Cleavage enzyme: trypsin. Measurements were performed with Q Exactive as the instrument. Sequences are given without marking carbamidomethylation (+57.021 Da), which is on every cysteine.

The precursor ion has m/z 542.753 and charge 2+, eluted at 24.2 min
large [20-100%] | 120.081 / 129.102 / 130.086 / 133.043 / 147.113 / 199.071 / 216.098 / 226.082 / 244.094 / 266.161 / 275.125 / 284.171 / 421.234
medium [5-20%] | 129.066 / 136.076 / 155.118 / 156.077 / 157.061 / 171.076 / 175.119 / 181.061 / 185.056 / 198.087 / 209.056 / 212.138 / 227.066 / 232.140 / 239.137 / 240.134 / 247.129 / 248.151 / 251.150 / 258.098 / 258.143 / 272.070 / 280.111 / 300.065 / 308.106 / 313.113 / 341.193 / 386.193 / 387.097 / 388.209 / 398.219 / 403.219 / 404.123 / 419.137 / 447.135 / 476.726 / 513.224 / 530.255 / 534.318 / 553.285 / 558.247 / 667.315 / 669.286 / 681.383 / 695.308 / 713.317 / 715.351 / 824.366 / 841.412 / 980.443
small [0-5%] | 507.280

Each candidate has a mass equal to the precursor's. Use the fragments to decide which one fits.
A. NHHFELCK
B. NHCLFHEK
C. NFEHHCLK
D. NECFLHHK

Choice D (NECFLHHK).

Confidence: 99%
Assigned peaks: 147.113 y1, 284.171 y2, 421.234 y3, 534.318 y4, 681.383 y5, 341.193 y5²⁺, 841.412 y6, 244.094 b2, 404.123 b3, 129.102 y1-H2O, 130.086 y1-NH3, 266.161 y2-H2O, 403.219 y3-H2O, 476.726 y7-H2O²⁺, 226.082 b2-H2O, 227.066 b2-NH3, 387.097 b3-NH3, 216.098 a2, 388.209 int(LHH), 398.219 int(FLH), 558.247 int(CFLH), 120.081 immonium F, 133.043 immonium C(cam)